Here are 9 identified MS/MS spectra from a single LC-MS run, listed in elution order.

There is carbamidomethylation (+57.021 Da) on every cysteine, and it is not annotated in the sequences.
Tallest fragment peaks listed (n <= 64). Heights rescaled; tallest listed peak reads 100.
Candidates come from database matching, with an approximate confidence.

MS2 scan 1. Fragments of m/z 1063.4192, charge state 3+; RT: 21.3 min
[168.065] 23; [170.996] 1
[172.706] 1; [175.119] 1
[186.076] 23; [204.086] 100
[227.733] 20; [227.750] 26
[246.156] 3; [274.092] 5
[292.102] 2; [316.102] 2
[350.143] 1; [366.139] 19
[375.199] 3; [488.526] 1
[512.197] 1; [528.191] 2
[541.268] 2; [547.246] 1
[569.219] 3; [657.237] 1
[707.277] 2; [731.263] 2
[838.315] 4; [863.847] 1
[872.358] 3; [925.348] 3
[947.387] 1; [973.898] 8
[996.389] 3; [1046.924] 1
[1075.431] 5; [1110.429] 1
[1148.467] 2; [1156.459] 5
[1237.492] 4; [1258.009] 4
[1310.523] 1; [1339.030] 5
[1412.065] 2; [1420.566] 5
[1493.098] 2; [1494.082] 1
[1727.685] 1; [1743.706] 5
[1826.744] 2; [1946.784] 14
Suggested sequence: LTSCATNASMCGDEAR plus an N-glycan near 1445 Da; its composition is open
Assignment confidence: 0.90
Also possible: nothing close
Annotation:
| m/z | ion |
|---|---|
| 175.119 | y1 |
| 246.156 | y2 |
| 375.199 | y3 |
| 547.246 | y5 |
| 707.277 | y6 |
| 838.315 | y7 |
| 925.348 | y8 |
| 996.389 | y9 |
| 1110.429 | y10 |
| 168.065 | oxonium HexNAc-2H2O |
| 186.076 | oxonium HexNAc-H2O |
| 204.086 | oxonium HexNAc |
| 366.139 | oxonium HexHexNAc |
| 512.197 | oxonium HexHexNAcFuc |
| 528.191 | oxonium Hex2HexNAc |
| 872.358 | Y0 2+ |
| 973.898 | Y1 2+ |
| 1046.924 | Y1+Fuc 2+ |
| 1075.431 | Y2 2+ |
| 1148.467 | Y2+Fuc 2+ |
| 1156.459 | Y3 2+ |
| 1237.492 | Y4 2+ |
| 1743.706 | Y0 |
| 1946.784 | Y1 |

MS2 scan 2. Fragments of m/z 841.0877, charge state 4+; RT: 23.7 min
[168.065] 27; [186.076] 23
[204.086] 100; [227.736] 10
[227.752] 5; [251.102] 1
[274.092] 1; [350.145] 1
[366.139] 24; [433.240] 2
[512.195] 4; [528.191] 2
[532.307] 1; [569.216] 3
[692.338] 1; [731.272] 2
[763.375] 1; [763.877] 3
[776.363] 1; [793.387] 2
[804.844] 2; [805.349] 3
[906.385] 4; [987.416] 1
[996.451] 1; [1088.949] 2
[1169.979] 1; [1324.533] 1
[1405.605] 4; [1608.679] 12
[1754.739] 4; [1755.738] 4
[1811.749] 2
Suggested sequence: DYGNYTCVATNK plus an N-glycan near 1956 Da; its composition is open
Assignment confidence: 0.90
Also possible: nothing close
Annotation:
| m/z | ion |
|---|---|
| 433.240 | y4 |
| 532.307 | y5 |
| 692.338 | y6 |
| 793.387 | y7 |
| 776.363 | y7-NH3 |
| 251.102 | a2 |
| 168.065 | oxonium HexNAc-2H2O |
| 186.076 | oxonium HexNAc-H2O |
| 204.086 | oxonium HexNAc |
| 366.139 | oxonium HexHexNAc |
| 512.195 | oxonium HexHexNAcFuc |
| 528.191 | oxonium Hex2HexNAc |
| 804.844 | Y1 2+ |
| 906.385 | Y2 2+ |
| 987.416 | Y3 2+ |
| 1405.605 | Y0 |
| 1608.679 | Y1 |
| 1754.739 | Y1+Fuc |
| 1811.749 | Y2 |
| 805.349 | Y1 2+ 13C |
| 1755.738 | Y1+Fuc 13C |

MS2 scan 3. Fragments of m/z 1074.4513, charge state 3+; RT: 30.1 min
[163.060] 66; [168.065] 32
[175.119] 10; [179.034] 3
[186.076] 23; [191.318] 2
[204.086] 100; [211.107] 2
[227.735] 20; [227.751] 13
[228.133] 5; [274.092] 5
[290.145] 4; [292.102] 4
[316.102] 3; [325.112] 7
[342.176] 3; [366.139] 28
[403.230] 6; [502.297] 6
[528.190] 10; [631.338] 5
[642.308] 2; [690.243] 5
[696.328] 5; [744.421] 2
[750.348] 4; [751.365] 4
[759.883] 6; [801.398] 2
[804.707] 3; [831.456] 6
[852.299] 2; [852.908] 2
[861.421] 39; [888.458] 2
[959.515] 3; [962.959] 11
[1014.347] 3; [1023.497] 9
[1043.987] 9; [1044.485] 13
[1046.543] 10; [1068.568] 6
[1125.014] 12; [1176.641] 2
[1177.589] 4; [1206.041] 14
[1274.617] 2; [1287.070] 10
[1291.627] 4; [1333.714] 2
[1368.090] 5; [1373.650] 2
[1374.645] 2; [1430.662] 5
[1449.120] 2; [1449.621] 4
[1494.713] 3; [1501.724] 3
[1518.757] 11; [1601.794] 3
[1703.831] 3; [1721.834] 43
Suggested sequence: VQNMSQSIEVLDR, glycosylated (about 1703 Da of glycan, composition uncertain)
Assignment confidence: 0.90
Also possible: nothing close
Annotation:
| m/z | ion |
|---|---|
| 175.119 | y1 |
| 290.145 | y2 |
| 403.230 | y3 |
| 502.297 | y4 |
| 631.338 | y5 |
| 744.421 | y6 |
| 831.456 | y7 |
| 959.515 | y8 |
| 1046.543 | y9 |
| 1177.589 | y10 |
| 1291.627 | y11 |
| 228.133 | b2 |
| 342.176 | b3 |
| 211.107 | b2-NH3 |
| 168.065 | oxonium HexNAc-2H2O |
| 186.076 | oxonium HexNAc-H2O |
| 204.086 | oxonium HexNAc |
| 366.139 | oxonium HexHexNAc |
| 528.190 | oxonium Hex2HexNAc |
| 642.308 | Y2 3+ |
| 696.328 | Y3 3+ |
| 750.348 | Y4 3+ |
| 759.883 | Y0 2+ |
| 861.421 | Y1 2+ |
| 962.959 | Y2 2+ |
| 1043.987 | Y3 2+ |
| 1125.014 | Y4 2+ |
| 1206.041 | Y5 2+ |
| 1518.757 | Y0 |
| 1721.834 | Y1 |
| 1044.485 | Y3 2+ 13C |

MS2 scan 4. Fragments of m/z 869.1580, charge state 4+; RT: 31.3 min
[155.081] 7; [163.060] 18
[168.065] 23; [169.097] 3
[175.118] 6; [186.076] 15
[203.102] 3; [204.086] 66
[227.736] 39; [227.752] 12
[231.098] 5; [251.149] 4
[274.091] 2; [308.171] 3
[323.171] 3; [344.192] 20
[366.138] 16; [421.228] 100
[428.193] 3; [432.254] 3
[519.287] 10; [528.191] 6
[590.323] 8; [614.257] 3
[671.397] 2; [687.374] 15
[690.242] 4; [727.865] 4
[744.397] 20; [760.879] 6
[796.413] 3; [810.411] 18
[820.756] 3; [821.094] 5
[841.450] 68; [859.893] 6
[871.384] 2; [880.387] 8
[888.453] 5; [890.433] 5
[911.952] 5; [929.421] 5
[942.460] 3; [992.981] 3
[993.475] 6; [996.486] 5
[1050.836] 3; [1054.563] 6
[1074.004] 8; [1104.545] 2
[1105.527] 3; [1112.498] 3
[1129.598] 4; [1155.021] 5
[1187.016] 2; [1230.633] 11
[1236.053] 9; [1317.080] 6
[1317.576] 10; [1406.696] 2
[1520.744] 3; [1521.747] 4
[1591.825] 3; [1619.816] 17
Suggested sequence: LHGLHLSN[+1216.4229]MTVGGVPGPASSVAR
Assignment confidence: 0.90
Also possible: nothing close
Monoisotopic mass: 3472.6026 Da; Order taken from the database: L1-H2, L4-L6, S7-V11, G12-V14, S20-A22
Annotation:
| m/z | ion |
|---|---|
| 175.118 | y1 |
| 432.254 | y4 |
| 519.287 | y5 |
| 590.323 | y6 |
| 687.374 | y7 |
| 344.192 | y7 2+ |
| 744.397 | y8 |
| 841.450 | y9 |
| 421.228 | y9 2+ |
| 1054.563 | y12 |
| 251.149 | b2 |
| 308.171 | b3 |
| 671.397 | b6 |
| 168.065 | oxonium HexNAc-2H2O |
| 186.076 | oxonium HexNAc-H2O |
| 204.086 | oxonium HexNAc |
| 366.138 | oxonium HexHexNAc |
| 528.191 | oxonium Hex2HexNAc |
| 820.756 | Y1 3+ |
| 888.453 | Y2 3+ |
| 942.460 | Y3 3+ |
| 996.486 | Y4 3+ |
| 1230.633 | Y1 2+ |
| 155.081 | internal PG |
| 169.097 | internal PA |
| 323.171 | internal PGPA |
| 821.094 | Y1 3+ 13C |

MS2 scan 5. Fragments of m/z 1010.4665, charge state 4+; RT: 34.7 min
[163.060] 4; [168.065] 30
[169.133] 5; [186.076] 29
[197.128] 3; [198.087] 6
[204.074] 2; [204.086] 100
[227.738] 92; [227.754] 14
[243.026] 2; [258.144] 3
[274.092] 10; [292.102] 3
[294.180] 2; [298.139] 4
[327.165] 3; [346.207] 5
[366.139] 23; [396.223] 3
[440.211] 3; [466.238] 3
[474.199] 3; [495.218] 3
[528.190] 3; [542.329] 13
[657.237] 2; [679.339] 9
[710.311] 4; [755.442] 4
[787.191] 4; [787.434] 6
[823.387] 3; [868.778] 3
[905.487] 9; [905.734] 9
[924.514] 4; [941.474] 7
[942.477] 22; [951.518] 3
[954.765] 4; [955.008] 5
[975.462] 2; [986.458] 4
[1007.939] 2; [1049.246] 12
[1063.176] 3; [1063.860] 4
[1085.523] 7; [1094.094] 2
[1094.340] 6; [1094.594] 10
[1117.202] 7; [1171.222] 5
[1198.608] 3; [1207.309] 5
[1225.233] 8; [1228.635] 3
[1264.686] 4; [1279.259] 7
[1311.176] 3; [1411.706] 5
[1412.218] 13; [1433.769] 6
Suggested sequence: GSALHEDIYVLHDNGTLEIPVAQK plus an N-glycan near 1420 Da; its composition is open
Assignment confidence: 0.90
Also possible: nothing close
Annotation:
| m/z | ion |
|---|---|
| 346.207 | y3 |
| 542.329 | y5 |
| 466.238 | b5 |
| 710.311 | b7 |
| 823.387 | b8 |
| 986.458 | b9 |
| 1085.523 | b10 |
| 1198.608 | b11 |
| 258.144 | y2-NH3 |
| 198.087 | b3-H2O |
| 168.065 | oxonium HexNAc-2H2O |
| 186.076 | oxonium HexNAc-H2O |
| 204.086 | oxonium HexNAc |
| 366.139 | oxonium HexHexNAc |
| 528.190 | oxonium Hex2HexNAc |
| 941.474 | Y1 3+ |
| 1063.176 | Y3 3+ |
| 1117.202 | Y4 3+ |
| 1171.222 | Y5 3+ |
| 1411.706 | Y1 2+ |
| 169.133 | internal PV-CO |
| 197.128 | internal PV |
| 396.223 | internal PVAQ |
| 495.218 | internal LHED |
| 1412.218 | Y1 2+ 13C |

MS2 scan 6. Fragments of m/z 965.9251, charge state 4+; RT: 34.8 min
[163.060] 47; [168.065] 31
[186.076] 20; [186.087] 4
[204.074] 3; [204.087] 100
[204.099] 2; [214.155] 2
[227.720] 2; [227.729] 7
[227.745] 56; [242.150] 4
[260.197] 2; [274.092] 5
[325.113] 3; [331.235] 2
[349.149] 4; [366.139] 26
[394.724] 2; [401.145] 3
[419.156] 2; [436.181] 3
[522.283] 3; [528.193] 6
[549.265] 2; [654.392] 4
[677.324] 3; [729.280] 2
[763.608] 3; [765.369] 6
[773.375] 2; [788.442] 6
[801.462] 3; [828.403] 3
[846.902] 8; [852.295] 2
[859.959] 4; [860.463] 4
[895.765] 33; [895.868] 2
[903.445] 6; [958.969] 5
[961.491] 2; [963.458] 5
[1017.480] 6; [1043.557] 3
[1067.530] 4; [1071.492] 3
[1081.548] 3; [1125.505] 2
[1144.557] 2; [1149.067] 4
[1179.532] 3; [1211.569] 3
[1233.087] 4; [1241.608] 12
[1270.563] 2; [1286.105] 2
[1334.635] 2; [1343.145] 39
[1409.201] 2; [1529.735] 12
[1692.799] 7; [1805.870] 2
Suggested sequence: ANYSLQIYPDESHYFHSVALK, glycosylated (about 1378 Da of glycan, composition uncertain)
Assignment confidence: 0.90
Also possible: nothing close
Annotation:
| m/z | ion |
|---|---|
| 260.197 | y2 |
| 331.235 | y3 |
| 654.392 | y6 |
| 801.462 | y7 |
| 1529.735 | y13 |
| 765.369 | y13 2+ |
| 1692.799 | y14 |
| 846.902 | y14 2+ |
| 1805.870 | y15 |
| 903.445 | y15 2+ |
| 1067.530 | y18 2+ |
| 1149.067 | y19 2+ |
| 186.087 | b2 |
| 349.149 | b3 |
| 436.181 | b4 |
| 549.265 | b5 |
| 677.324 | b6 |
| 958.969 | y16-NH3 2+ |
| 419.156 | b4-NH3 |
| 773.375 | b7-NH3 |
| 168.065 | oxonium HexNAc-2H2O |
| 186.076 | oxonium HexNAc-H2O |
| 204.087 | oxonium HexNAc |
| 366.139 | oxonium HexHexNAc |
| 528.193 | oxonium Hex2HexNAc |
| 895.765 | Y1 3+ |
| 963.458 | Y2 3+ |
| 1017.480 | Y3 3+ |
| 1071.492 | Y4 3+ |
| 1125.505 | Y5 3+ |
| 1241.608 | Y0 2+ |
| 1343.145 | Y1 2+ |
| 214.155 | internal LQ-CO |
| 242.150 | internal LQ |
| 729.280 | internal PDESHY |

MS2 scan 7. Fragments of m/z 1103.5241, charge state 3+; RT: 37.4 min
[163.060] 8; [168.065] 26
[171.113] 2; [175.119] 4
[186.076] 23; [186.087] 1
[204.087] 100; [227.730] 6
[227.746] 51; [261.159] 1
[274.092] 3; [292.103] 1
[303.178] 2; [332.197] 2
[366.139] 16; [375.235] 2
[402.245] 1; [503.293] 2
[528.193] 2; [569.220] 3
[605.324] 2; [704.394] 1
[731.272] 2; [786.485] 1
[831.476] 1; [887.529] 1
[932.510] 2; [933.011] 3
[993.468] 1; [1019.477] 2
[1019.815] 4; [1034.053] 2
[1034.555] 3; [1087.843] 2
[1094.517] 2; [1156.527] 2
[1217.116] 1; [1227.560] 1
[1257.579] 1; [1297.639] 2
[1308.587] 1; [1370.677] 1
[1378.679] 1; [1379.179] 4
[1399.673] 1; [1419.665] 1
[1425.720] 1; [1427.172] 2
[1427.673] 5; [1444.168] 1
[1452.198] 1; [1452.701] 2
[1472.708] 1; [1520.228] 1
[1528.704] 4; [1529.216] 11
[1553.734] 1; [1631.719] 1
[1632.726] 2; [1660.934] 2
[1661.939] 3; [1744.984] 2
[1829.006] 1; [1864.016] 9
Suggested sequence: LFALNNTTGLITVQR plus an N-glycan near 1648 Da; its composition is open
Assignment confidence: 0.90
Also possible: nothing close
Annotation:
| m/z | ion |
|---|---|
| 175.119 | y1 |
| 303.178 | y2 |
| 402.245 | y3 |
| 503.293 | y4 |
| 786.485 | y7 |
| 887.529 | y8 |
| 261.159 | b2 |
| 332.197 | b3 |
| 168.065 | oxonium HexNAc-2H2O |
| 186.076 | oxonium HexNAc-H2O |
| 204.087 | oxonium HexNAc |
| 366.139 | oxonium HexHexNAc |
| 528.193 | oxonium Hex2HexNAc |
| 932.510 | Y1 2+ |
| 1034.053 | Y2 2+ |
| 1660.934 | Y0 |
| 1864.016 | Y1 |
| 171.113 | internal GL |
| 933.011 | Y1 2+ 13C |
| 1034.555 | Y2 2+ 13C |
| 1661.939 | Y0 13C |

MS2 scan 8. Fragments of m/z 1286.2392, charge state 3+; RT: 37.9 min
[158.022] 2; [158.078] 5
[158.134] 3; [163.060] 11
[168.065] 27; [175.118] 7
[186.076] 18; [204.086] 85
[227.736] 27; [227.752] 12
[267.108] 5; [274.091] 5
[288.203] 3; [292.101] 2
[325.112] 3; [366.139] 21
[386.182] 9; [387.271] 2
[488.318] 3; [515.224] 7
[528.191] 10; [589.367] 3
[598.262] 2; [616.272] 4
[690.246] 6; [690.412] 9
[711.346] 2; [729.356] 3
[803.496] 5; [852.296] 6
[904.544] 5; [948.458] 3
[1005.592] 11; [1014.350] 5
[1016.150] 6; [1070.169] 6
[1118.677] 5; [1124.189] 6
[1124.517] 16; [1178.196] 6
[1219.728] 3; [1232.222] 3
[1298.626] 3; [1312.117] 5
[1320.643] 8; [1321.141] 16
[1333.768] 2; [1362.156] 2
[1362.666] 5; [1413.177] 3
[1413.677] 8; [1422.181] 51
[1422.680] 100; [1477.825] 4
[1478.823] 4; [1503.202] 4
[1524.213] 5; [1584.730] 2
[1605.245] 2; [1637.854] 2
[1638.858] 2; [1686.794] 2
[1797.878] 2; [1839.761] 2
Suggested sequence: TFHETLNCCGSNTLTTLTTTVLR with an N-glycan of about 1216 Da, composition not settled
Assignment confidence: 0.90
Also possible: nothing close
Annotation:
| m/z | ion |
|---|---|
| 175.118 | y1 |
| 288.203 | y2 |
| 387.271 | y3 |
| 488.318 | y4 |
| 589.367 | y5 |
| 690.412 | y6 |
| 803.496 | y7 |
| 904.544 | y8 |
| 1005.592 | y9 |
| 1118.677 | y10 |
| 1219.728 | y11 |
| 1333.768 | y12 |
| 1477.825 | y14 |
| 1637.854 | y15 |
| 1797.878 | y16 |
| 386.182 | b3 |
| 515.224 | b4 |
| 616.272 | b5 |
| 729.356 | b6 |
| 598.262 | b5-H2O |
| 711.346 | b6-H2O |
| 168.065 | oxonium HexNAc-2H2O |
| 186.076 | oxonium HexNAc-H2O |
| 204.086 | oxonium HexNAc |
| 366.139 | oxonium HexHexNAc |
| 528.191 | oxonium Hex2HexNAc |
| 948.458 | Y1 3+ |
| 1016.150 | Y2 3+ |
| 1070.169 | Y3 3+ |
| 1124.189 | Y4 3+ |
| 1178.196 | Y5 3+ |
| 1320.643 | Y0 2+ |
| 1422.181 | Y1 2+ |
| 267.108 | internal HE |
| 1124.517 | Y4 3+ 13C |
| 1321.141 | Y0 2+ 13C |
| 1422.680 | Y1 2+ 13C |
| 1478.823 | y14 13C |
| 1638.858 | y15 13C |

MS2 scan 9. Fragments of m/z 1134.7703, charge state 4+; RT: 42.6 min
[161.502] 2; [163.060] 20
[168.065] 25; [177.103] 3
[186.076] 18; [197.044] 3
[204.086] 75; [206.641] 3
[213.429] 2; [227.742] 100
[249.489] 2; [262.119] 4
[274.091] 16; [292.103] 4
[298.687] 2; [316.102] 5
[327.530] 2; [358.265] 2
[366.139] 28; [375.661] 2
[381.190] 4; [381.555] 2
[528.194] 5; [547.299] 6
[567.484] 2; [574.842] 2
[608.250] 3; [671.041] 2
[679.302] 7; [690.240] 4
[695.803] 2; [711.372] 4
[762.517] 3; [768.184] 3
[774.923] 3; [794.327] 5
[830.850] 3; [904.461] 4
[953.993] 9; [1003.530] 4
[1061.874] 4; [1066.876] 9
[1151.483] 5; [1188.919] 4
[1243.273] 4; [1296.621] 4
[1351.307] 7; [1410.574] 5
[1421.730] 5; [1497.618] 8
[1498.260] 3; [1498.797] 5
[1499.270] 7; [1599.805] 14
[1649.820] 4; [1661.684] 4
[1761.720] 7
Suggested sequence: AFINGTGVETVVSADLPNAHGLAVDWVSR, glycosylated (about 1541 Da of glycan, composition uncertain)
Assignment confidence: 0.90
Also possible: nothing close
Annotation:
| m/z | ion |
|---|---|
| 547.299 | y4 |
| 1421.730 | y13 |
| 711.372 | y13 2+ |
| 1649.820 | y15 |
| 904.461 | y17 2+ |
| 953.993 | y18 2+ |
| 1003.530 | y19 2+ |
| 168.065 | oxonium HexNAc-2H2O |
| 186.076 | oxonium HexNAc-H2O |
| 204.086 | oxonium HexNAc |
| 366.139 | oxonium HexHexNAc |
| 528.194 | oxonium Hex2HexNAc |
| 1066.876 | Y1 3+ |
| 1296.621 | Y5 3+ |
| 1498.260 | Y0 2+ |
| 1599.805 | Y1 2+ |

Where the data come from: The protein sample was treated with trypsin for digestion. Fragmented using HCD.